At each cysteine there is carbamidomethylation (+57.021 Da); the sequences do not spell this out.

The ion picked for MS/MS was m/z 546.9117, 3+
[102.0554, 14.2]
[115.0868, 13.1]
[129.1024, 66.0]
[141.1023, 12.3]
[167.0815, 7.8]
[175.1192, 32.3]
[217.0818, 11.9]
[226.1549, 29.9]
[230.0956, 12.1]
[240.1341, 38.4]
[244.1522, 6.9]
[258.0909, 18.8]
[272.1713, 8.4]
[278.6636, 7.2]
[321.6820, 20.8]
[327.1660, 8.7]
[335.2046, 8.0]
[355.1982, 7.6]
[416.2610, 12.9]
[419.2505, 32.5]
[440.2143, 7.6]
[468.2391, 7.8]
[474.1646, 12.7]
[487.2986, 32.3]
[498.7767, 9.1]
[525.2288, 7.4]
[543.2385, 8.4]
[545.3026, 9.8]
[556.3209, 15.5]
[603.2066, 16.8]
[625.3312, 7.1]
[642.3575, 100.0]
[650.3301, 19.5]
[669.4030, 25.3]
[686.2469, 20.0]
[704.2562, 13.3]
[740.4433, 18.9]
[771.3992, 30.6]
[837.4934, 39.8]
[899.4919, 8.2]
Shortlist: unknown
Observed mass: 1637.713 Da

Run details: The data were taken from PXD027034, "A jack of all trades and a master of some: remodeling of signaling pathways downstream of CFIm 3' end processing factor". The sample derives from Homo sapiens. Recorded for this sample: material: cultured cells (cell line). The mass spectrometer used for acquisition was Q Exactive HF.